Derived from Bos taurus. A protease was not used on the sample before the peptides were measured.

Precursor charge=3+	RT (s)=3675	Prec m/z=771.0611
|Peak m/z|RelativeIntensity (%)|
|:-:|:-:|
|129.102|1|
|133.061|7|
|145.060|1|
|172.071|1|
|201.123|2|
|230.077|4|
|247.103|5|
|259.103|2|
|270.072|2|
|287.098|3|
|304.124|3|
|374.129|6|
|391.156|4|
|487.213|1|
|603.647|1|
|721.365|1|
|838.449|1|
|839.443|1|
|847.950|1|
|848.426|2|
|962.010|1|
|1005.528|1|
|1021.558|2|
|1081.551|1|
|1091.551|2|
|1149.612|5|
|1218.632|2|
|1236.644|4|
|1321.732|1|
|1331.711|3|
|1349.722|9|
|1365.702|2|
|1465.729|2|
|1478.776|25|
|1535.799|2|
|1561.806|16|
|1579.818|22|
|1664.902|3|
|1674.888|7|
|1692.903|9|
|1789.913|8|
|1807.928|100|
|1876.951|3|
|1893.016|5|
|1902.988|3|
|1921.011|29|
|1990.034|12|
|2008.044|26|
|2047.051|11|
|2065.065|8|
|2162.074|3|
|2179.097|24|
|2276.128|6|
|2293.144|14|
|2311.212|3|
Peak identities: y1 at 133.06; internal SG at 145.06; internal GN at 172.07; internal SL at 201.12; y2-17 at 230.08; y2 at 247.10; internal SGN at 259.10; y3-17 at 287.10; y3 at 304.12; y4-17 at 374.13; y4 at 391.16; y5-17 at 487.21; b8 at 1021.56; b19-17(2+) at 1081.55; b9 at 1149.61; b10-18 at 1218.63; b10 at 1236.64; a11 at 1321.73; b11-18 at 1331.71; b11 at 1349.72; b12 at 1478.78; b13-18 at 1561.81; b13 at 1579.82; a14 at 1664.90; b14-18 at 1674.89; b14 at 1692.90; b15-18 at 1789.91; b15 at 1807.93; a16 at 1893.02; b16-18 at 1902.99; b16 at 1921.01; b17-18 at 1990.03; b17 at 2008.04; b18-18 at 2047.05; b18 at 2065.07; b19-17 at 2162.07; b19 at 2179.10
Ranked matches:
1. LPEHLRQFQSLETLDLSGNN	firm, 99%
Chemical formula: C100H159N29O34; Monoisotopic mass: 2310.1604 Da; Precursor mass error: +0.5 ppm; Bond coverage: 12 of 19; Source protein: Leucine rich repeats and immunoglobulin like domains 3 (LRIG3, A0AAA9SF70); Taxon: Bos taurus